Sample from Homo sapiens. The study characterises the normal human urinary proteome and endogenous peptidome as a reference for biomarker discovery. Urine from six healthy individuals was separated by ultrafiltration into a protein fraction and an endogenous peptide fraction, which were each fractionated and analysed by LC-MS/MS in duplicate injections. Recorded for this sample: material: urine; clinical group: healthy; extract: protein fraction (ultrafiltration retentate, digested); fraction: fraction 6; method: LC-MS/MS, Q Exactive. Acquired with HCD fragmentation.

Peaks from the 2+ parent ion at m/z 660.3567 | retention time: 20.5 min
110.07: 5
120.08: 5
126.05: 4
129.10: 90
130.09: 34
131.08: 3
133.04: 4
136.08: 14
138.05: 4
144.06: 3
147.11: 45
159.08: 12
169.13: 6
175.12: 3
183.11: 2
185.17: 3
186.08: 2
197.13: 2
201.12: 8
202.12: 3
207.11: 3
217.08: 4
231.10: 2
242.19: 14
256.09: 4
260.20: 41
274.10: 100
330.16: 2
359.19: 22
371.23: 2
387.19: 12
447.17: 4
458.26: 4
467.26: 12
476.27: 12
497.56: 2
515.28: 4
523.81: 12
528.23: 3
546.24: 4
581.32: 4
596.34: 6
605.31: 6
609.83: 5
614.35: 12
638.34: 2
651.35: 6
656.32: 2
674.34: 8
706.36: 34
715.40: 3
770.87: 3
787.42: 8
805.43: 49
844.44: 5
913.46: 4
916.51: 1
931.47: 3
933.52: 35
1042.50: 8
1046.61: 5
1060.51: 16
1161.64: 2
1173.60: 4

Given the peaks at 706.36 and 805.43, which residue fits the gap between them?
The separation is 99.07, consistent with valine (V) at residue mass 99.07.

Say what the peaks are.
129.10 = y1-H2O, 130.09 = y1-NH3, 131.08 = a2, 147.11 = y1, 159.08 = b2, 183.11 = int(VT-H2O), 201.12 = int(VT), 217.08 = int(ES), 231.10 = int(TE), 242.19 = y2-H2O, 256.09 = b3-H2O, 260.20 = y2, 274.10 = b3, 330.16 = int(VTE), 359.19 = a4, 371.23 = y3-H2O, 387.19 = b4, 447.17 = int(TESE), 458.26 = y4-H2O, 467.26 = y8++, 476.27 = y4, 515.28 = b5, 523.81 = y9++, 581.32 = y10++, 596.34 = b6-H2O, 605.31 = y5, 609.83 = y11++, 614.35 = b6, 651.35 = prec-H2O++, 706.36 = y6, 715.40 = b7, 787.42 = y7-H2O, 805.43 = y7, 844.44 = b8, 913.46 = b9-H2O, 931.47 = b9, 933.52 = y8, 1042.50 = b10-H2O, 1046.61 = y9, 1060.51 = b10, 1161.64 = y10, 1173.60 = b11

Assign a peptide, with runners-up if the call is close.
  TGDIKVTESEIK: very strong

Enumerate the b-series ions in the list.
b2, b3, b4, b5, b6, b7, b8, b9, b10 and b11.

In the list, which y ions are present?
y1, y2, y4, y5, y6, y7, y8, y9, y10 and y11.

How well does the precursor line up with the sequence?
Theory gives m/z 660.3563; the error is then +0.6 ppm.

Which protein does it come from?
V-set domain-containing T-cell activation inhibitor 1 (VTCN1, Q7Z7D3), residues 235 to 246.